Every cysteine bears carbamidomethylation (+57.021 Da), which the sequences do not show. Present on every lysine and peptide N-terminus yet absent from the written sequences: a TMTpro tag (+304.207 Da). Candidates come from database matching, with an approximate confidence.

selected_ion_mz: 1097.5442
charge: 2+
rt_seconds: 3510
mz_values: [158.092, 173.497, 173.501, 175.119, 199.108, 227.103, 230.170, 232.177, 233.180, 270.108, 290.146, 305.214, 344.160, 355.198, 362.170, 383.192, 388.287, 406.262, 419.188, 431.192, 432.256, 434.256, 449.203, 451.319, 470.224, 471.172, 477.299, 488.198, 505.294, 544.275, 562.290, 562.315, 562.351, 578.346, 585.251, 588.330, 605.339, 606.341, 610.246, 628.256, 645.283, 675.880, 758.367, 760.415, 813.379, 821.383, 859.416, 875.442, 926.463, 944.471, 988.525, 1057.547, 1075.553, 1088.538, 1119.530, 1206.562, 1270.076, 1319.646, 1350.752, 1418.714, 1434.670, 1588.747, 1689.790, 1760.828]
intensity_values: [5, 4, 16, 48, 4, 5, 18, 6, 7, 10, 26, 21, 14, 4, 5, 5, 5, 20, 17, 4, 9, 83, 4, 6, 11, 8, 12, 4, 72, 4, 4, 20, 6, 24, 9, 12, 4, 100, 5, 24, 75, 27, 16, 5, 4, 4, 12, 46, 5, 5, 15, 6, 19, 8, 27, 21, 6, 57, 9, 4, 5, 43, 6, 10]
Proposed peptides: {"EATPGDISPYTIPEEDR": 0.99}
PTMs: only the fixed ones | Precursor error: -1.1 ppm | Intensity explained: 82% | Bonds covered: 13 of 16 | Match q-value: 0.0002 | Residues whose order the peaks leave open: P4-G5, P9-Y10, P13-E14
Explained peaks: 158.092 y1-NH3+; 175.119 y1+; 199.108 int(TP); 227.103 int(PE); 270.108 int(PGD); 290.146 y2+; 305.214 cleaved tag; 344.160 int(PYT-H2O); 362.170 int(PYT); 383.192 int(PGDI); 406.262 a1+; 419.188 y3+; 434.256 b1+; 449.203 int(SPYT); 470.224 int(PGDIS); 471.172 int(PEED); 477.299 a2+; 505.294 b2+; 578.346 a3+; 588.330 b3-H2O+; 606.341 b3+; 628.256 y5-NH3+; 645.283 y5+; 758.367 y6+; 760.415 b5+; 859.416 y7+; 875.442 b6+; 988.525 b7+; 1057.547 b8-H2O+; 1075.553 b8+; 1088.538 precursor-H2O++; 1119.530 y9+; 1206.562 y10+; 1319.646 y11+; 1418.714 b11-H2O+; 1434.670 y12+; 1588.747 y14+; 1689.790 y15+; 1760.828 y16+

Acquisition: Species of origin: Rattus norvegicus. The sample: material: whole brain. Protease used: trypsin. For these measurements the instrument was Orbitrap Fusion and fragmentation was done by HCD.